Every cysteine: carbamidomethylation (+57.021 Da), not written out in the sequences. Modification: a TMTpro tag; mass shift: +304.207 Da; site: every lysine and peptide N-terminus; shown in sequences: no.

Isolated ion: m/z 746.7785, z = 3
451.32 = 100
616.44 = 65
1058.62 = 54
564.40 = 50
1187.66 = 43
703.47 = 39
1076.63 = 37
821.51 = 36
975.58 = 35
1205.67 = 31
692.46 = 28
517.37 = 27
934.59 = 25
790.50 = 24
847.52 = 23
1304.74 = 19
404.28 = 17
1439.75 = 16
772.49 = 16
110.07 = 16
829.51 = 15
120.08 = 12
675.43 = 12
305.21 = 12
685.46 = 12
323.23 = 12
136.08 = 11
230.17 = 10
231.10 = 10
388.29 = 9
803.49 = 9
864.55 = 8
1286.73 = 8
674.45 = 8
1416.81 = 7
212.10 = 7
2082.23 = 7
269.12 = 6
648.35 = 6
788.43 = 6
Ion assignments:
  451.32 y1 +K
  564.40 y2 +L
  692.46 y3 +Q
  821.51 y4 +E
  934.59 y5 +L
  404.28 b1 +V
  517.37 b2 +L
  616.44 b3 +V
  703.47 b4 +S
  790.50 b5 +S
  847.52 b6 +G
  975.58 b7 +Q
  1076.63 b8 +T
  1205.67 b9 +E
  1304.74 b10 +V
  674.45 y3-H2O
  675.43 y3-NH3
  803.49 y4-H2O
  685.46 b4-H2O
  772.49 b5-H2O
  829.51 b6-H2O
  1058.62 b8-H2O
  1187.66 b9-H2O
  1286.73 b10-H2O
  231.10 int(TE)
  305.21 intact tag
Putative peptide: VLVSSGQTEVLEQLK [99%]
Mods: only the fixed ones; Calculated monoisotopic mass: 2237.3128 Da; Explained intensity: 85%; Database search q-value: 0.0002; From protein: APC regulator of WNT signaling pathway 2 (Apc2, A0ABK0LAD0); Residues: 171-185; Order not shown by the fragments: none

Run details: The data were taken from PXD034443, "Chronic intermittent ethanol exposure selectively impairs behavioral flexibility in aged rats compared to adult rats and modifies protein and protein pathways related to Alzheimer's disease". Sample source (organism): Rattus norvegicus. Recorded for this sample: material: hippocampus; time: young adult (8 weeks old at start); tmt mix: ethanol gavage and water gavage rats; fraction: 6. Digest: trypsin. Instrument used: Q Exactive HF.